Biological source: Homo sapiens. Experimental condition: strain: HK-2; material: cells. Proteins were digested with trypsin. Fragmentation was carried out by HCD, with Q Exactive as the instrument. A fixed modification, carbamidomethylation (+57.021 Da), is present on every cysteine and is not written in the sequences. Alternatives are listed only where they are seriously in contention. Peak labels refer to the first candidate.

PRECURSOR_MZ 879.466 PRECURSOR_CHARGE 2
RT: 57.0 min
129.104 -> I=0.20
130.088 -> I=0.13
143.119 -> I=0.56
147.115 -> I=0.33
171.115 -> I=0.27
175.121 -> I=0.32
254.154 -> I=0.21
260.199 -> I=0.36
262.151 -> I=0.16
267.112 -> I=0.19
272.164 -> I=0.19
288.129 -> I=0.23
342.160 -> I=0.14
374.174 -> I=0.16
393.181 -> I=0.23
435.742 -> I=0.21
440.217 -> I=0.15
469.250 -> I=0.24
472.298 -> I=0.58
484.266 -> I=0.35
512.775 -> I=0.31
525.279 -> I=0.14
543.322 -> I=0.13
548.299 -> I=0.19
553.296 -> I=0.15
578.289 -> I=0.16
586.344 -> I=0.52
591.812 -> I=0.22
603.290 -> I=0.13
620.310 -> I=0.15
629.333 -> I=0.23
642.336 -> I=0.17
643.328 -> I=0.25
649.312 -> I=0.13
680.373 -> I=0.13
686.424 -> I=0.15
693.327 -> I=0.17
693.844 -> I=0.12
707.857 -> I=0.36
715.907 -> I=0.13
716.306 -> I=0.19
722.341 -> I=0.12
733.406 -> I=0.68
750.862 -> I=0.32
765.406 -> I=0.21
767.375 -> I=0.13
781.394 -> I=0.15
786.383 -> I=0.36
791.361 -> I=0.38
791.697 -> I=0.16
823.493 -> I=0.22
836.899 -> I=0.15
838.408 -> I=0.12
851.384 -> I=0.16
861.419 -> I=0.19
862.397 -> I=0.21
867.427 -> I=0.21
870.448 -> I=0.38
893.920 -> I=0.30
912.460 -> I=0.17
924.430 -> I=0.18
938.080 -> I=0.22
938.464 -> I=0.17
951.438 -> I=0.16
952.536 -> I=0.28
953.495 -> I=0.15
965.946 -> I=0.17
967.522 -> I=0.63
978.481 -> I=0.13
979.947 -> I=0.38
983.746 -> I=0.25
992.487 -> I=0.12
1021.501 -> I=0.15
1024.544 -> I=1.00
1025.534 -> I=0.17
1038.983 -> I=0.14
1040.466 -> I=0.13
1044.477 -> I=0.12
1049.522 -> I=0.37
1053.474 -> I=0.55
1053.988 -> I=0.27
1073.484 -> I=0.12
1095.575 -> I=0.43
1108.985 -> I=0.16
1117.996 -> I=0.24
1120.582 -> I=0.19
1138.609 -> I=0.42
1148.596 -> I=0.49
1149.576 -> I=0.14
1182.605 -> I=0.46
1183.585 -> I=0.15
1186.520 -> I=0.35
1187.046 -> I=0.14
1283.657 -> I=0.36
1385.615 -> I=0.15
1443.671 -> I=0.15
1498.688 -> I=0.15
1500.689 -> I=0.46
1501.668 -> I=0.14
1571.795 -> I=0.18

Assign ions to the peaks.
y1 (147.115); y2 (260.199); y6 (686.424); y7 (823.493); y8 (952.536); y9 (1138.609); b4 (393.181); b6 (620.310); b10 (1186.520); b12 (1385.615); b12++ (693.327); b13 (1498.688); y1-H2O (129.104); y1-NH3 (130.088); y9-H2O (1120.582); b3-H2O (288.129); b6-NH3 (603.290); prec-H2O++ (870.448)

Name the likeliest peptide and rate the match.
GTFSNLWEHNQAIIK (prob. 99%)

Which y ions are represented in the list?
y1, y2, y6, y7, y8 and y9.

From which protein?
Endothelin-converting enzyme 1 (ECE1, P42892), residues 147 to 161.

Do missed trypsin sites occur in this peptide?
Zero missed sites.

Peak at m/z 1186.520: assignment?
The signal at m/z 1186.520 corresponds to b10, namely the first 10 residues (GTFSNLWEHN), charge 1+.